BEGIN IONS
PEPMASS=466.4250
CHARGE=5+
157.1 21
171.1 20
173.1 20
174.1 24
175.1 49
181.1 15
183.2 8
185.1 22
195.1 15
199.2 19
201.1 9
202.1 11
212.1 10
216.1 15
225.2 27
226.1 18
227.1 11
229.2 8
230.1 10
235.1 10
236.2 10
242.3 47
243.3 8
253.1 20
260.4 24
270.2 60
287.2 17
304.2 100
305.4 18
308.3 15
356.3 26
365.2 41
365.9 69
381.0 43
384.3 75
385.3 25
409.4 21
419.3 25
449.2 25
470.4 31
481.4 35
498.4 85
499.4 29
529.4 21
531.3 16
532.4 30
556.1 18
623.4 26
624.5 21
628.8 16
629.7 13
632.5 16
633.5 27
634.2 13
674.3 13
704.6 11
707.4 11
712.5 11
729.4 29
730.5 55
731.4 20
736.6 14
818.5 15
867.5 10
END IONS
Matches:
#1 RINNEDNSQFKDHPTLN(deam)ER - high
#2 RINNEDN(deam)SQFKDHPTLNER - very low
Modifications: deamidation on N17
Theoretical neutral mass: 2327.0890 Da
Explained intensity: 49%
Cleavages seen: 11 of 18
From protein: Serine/threonine-protein kinase tousled-like 1 (TLK1, Q9UKI8)
Residues: 437-455
Taxon: Homo sapiens
Stretches of unproven order: R1-I2, E5-F10, K11-D12
Assignments (best match): 304.2 y2, 498.4 b4, 384.3 b3, 365.9 y6^2, 270.2 b2, 730.5 y6, 175.1 y1, 242.3 a2, 470.4 a4, 532.4 y4, 499.4 b4 13C, 633.5 y5, 356.3 a3, 419.3 y3, 385.3 b3 13C, 556.1 y9^2, 287.2 y2-17, 712.5 y6-18, 867.5 y7

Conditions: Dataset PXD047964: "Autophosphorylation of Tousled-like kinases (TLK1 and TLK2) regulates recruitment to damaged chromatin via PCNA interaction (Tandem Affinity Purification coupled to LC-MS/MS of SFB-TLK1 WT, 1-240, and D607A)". The sample under study is from Homo sapiens. Digestion was done with trypsin. Note that the instrument was Orbitrap Fusion Lumos. Fragment masses are of low resolution, good to about 0.5 m/z.